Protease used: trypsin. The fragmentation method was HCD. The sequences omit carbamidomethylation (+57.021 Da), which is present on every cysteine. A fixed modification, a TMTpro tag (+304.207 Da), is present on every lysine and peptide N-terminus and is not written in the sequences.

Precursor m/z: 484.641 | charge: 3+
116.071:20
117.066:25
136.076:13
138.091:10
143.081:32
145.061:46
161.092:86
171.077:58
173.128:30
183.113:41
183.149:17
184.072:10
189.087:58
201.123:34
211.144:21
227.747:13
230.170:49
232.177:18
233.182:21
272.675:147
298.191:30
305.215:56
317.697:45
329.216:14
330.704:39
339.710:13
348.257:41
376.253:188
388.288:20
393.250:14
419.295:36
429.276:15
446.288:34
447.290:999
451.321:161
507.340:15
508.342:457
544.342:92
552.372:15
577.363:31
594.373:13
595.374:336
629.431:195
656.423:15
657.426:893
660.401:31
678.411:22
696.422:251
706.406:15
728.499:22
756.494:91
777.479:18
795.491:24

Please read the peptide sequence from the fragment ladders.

In neutral form, the 3+ precursor at m/z 484.641 has a mass of 1450.901 Da.

y series (read from the C-terminus; start 19.018, water plus a proton):
y1 451.321: +432.303 = K(+304.21)
y2 508.342: +57.021 = G
y3 595.374: +87.032 = S
y4 696.422: +101.048 = T
y5 795.491: +99.069 = V
MH+ minus the last y ion: 656.42 = a gap of unknown composition

Series: b; read from: N-terminus; start: a proton (1.007):
b1 376.253: +375.246 = A with the terminal +304.21
b2 447.290: +71.037 = A
b3 544.342: +97.052 = P
b4 657.426: +113.084 = L/I
b5 756.494: +99.068 = V

matched_peptide = AAPLVTSGK; calculated_mass = 1450.900 Da. The ladders do not distinguish L from I.

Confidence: 99%
Marked peaks: 117.066 SG-CO internal, 145.061 SG internal, 161.092 TS-CO internal, 171.077 TS-H2O internal, 173.128 VT-CO internal, 183.113 VT-H2O internal, 183.149 PL-CO internal, 189.087 TS internal, 201.123 VT internal, 211.144 PL internal, 298.191 y3^2, 305.215 whole tag, 339.710 y4-H2O^2, 348.257 a1, 376.253 b1, 419.295 a2, 429.276 b2-H2O, 447.290 b2, 451.321 y1, 508.342 y2, 544.342 b3, 577.363 y3-H2O, 595.374 y3, 629.431 a4, 657.426 b4, 678.411 y4-H2O, 696.422 y4, 728.499 a5, 756.494 b5, 777.479 y5-H2O, 795.491 y5